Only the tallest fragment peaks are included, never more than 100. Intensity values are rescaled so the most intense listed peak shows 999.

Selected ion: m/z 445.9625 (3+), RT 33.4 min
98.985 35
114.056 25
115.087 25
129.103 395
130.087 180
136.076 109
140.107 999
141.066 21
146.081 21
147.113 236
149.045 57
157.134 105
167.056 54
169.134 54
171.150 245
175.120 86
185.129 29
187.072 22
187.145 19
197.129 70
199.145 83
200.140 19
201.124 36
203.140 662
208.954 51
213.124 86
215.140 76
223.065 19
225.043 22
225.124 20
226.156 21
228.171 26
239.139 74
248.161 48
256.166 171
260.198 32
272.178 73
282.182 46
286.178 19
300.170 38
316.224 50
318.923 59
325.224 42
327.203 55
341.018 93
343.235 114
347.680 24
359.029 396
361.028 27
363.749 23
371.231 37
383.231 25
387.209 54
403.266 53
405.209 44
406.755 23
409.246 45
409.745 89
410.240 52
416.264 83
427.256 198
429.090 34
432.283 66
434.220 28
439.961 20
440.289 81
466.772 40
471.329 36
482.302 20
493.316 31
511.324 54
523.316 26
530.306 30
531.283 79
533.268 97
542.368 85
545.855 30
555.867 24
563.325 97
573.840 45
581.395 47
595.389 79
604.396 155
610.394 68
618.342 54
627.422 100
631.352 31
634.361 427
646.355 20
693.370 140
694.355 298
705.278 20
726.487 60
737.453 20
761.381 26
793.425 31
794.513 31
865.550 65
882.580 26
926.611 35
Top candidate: KPK[Propionyl]TVK[Propionyl]AKPVK
How sure: fair, 80%
Next best: K[Propionyl]PKTVK[Propionyl]AKPVK (speculative, 10%)
Source protein: Histone H1.0 (H1-0, P07305) | Neutral mass: 1334.866 Da
Assignments (first sequence):
| m/z | ion |
|---|---|
| 147.113 | y1 +K |
| 343.235 | y3 +PV |
| 471.329 | y4 +K |
| 542.368 | y5 +A |
| 726.487 | y6 +K[Propionyl] |
| 363.749 | y6++ |
| 926.611 | y8 +TV |
| 555.867 | y9++ +K[Propionyl] |
| 604.396 | y10++ +P |
| 403.266 | y10+++ |
| 226.156 | b2 +KP |
| 511.324 | b4 +K[Propionyl]T |
| 256.166 | b4++ |
| 610.394 | b5 +V |
| 794.513 | b6 +K[Propionyl] |
| 865.550 | b7 +A |
| 545.855 | b9++ +KP |
| 595.389 | b10++ +V |
| 129.103 | y1-H2O |
| 130.087 | y1-NH3 |
| 228.171 | y2-H2O |
| 325.224 | y3-H2O |
| 197.129 | b3-NH3++ |
| 493.316 | b4-H2O |
| 439.961 | prec-H2O+++ |
| 440.289 | prec-NH3+++ |

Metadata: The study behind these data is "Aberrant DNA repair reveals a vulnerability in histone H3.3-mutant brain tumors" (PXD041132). The sample material stems from Homo sapiens. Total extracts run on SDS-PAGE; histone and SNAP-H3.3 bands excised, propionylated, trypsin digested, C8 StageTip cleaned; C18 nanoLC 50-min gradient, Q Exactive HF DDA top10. Recorded for this sample: strain: U2OS; material: cells (histone gel bands from total extract). Cleavage enzyme: trypsin. For these measurements the instrument was Q Exactive HF and fragmentation was done by HCD.